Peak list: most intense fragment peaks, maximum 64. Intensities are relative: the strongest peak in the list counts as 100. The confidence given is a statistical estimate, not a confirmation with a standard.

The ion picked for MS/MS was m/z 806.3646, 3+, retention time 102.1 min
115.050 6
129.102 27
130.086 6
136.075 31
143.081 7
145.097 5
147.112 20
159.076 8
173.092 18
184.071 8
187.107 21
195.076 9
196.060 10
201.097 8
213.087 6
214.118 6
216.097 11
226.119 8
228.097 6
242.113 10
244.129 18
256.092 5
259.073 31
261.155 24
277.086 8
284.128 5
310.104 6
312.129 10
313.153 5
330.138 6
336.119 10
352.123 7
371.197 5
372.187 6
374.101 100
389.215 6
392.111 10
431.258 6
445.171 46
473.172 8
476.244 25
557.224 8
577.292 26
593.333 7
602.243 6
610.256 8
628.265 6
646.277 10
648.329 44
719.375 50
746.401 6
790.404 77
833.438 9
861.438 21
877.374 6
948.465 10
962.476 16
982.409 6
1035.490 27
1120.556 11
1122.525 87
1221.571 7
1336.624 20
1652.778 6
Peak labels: 147.112 y1 +K, 261.155 y2 +N, 389.215 y3 +Q, 476.244 y4 +S, 577.292 y5 +T, 648.329 y6 +A, 790.404 y8 +AA, 861.438 y9 +A, 1120.556 y12 +SAT, 115.050 b2 +GG, 330.138 b4 +SQ, 646.277 b8, 129.102 y1-H2O, 130.086 y1-NH3, 244.129 y2-NH3, 372.187 y3-NH3, 184.071 b3-H2O, 312.129 b4-H2O, 628.265 b8-H2O, 143.081 internal AA, 145.097 internal TA-CO, 159.076 internal AS, 173.092 internal TA, 214.118 internal AAA, 216.097 internal SQ, 336.119 internal GYD, 136.075 immonium Y
Suggested sequence: GGSQGSTASSAGYDASATAAAATSQNK (confident)
PTMs: none
Molecular formula: C95H153N31O43
Calculated mass: 2416.0739 Da
Matched intensity: 43%
Backbone bonds with an ion: 12 of 26
Observed mass: 2416.072 Da
Order taken from the database: S3-Q4, G5-A8, S9-A15, S16-T18

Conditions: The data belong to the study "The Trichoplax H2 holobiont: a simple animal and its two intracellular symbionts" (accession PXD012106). Organism of origin: Trichoplax sp. H2. Experimental condition: material: whole animals. Proteolytic enzyme: trypsin. Recorded with HCD fragmentation (instrument: Q Exactive).